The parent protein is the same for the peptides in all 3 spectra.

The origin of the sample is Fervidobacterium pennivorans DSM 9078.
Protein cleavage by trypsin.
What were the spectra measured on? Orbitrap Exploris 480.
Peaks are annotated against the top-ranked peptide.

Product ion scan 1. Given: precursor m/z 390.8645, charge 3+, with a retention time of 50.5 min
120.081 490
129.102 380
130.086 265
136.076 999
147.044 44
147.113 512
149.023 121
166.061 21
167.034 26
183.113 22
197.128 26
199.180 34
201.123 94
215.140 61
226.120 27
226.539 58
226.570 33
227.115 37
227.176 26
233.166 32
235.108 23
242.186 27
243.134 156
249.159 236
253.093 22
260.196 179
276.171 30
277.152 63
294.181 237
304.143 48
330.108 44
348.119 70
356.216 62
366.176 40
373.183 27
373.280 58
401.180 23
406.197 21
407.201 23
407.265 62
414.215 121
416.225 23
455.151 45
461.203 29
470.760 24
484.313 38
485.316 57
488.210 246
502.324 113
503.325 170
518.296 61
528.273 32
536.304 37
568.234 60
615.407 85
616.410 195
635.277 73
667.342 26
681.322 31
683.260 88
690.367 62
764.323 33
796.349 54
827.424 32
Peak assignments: Imm-F (120.08), y1-H2O (129.10), y1-NH3 (130.09), y1 (147.11), b2-NH3 (227.12), y2-H2O (276.17), y2-NH3 (277.15), y2 (294.18), b3 (373.18), internal RED (401.18), y3 (407.27), b4 (488.21), y4-H2O (518.30), y4 (536.30), b5 (635.28), b6 (764.32)
Rank 1: SREDFEIFK
Assignment confidence: confident

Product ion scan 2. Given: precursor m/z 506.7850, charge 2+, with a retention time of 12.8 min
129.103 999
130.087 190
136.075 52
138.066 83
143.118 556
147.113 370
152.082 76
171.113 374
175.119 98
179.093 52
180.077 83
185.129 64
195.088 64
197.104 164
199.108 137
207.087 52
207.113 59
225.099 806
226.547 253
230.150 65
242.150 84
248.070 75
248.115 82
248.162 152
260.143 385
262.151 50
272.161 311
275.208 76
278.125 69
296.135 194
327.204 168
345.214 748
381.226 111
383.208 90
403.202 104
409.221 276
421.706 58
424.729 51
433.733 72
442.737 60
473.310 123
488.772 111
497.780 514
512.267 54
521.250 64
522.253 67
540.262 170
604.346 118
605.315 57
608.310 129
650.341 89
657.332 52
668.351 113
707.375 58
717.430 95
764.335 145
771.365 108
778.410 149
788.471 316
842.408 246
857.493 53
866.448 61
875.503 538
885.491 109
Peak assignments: y1-H2O (129.10), y1-NH3 (130.09), y1 (147.11), internal PT-CO (171.11), internal AI (185.13), a2 (197.10), internal PT (199.11), b2-H2O (207.09), b2 (225.10), y2-H2O (230.15), y2 (248.16), internal MK (260.14), internal SAI (272.16), b3-H2O (278.13), b3 (296.14), y3-H2O (327.20), y3 (345.21), a4 (381.23), b7²⁺ (383.21), internal SAIM (403.20), b4 (409.22), b8-H2O²⁺ (424.73), b8²⁺ (433.73), y4 (473.31), precursor-H2O²⁺ (497.78), a5 (512.27), b5-H2O (522.25), b5 (540.26), y5 (604.35), b6-H2O (650.34), b6 (668.35), y6 (717.43), y7 (788.47), y8-H2O (857.49), b8 (866.45), y8 (875.50)
Rank 1: HSAIMKPTK
Assignment confidence: confident

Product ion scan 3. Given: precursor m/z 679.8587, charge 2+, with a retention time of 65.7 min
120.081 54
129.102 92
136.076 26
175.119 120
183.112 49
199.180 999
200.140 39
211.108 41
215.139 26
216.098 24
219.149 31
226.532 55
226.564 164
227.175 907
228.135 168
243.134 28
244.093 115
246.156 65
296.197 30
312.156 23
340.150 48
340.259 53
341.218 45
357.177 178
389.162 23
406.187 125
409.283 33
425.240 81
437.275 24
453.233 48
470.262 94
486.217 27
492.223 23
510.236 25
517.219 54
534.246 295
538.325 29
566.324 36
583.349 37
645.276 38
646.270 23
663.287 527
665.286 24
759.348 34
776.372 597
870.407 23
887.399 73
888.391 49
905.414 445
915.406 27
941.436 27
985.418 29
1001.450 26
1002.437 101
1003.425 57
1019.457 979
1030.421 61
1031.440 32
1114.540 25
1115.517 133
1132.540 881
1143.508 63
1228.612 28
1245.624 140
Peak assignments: y1 (175.12), a2 (199.18), internal LN-CO (200.14), internal EL-CO (215.14), internal NE-CO (216.10), b2 (227.18), internal LN (228.14), internal EL (243.13), internal NE (244.09), y2 (246.16), b3 (340.26), internal LLN (341.22), internal LNE (357.18), y3-NH3 (389.16), y3 (406.19), b4-NH3 (437.28), internal LLNE (470.26), internal NELE (486.22), y8²⁺ (510.24), y4-NH3 (517.22), y4 (534.25), b5-NH3 (566.32), b5 (583.35), y5-H2O (645.28), y5 (663.29), y6-NH3 (759.35), y6 (776.37), y7-H2O (887.40), y7-NH3 (888.39), y7 (905.41), y8-H2O (1001.45), y8-NH3 (1002.44), y8 (1019.46), y9-H2O (1114.54), y9-NH3 (1115.52), y9 (1132.54), y10 (1245.62)
Rank 1: ILLNELEQC[Carbamidomethyl]AR
Assignment confidence: confident

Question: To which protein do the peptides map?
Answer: D-aminopeptidase (Ferpe_2064, H9UF17).

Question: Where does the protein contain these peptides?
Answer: HSAIMKPTK (184-192), ILLNELEQCAR (193-203), SREDFEIFK (209-217).

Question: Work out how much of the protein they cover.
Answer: Residue count: 29 covered of 279 total (10%).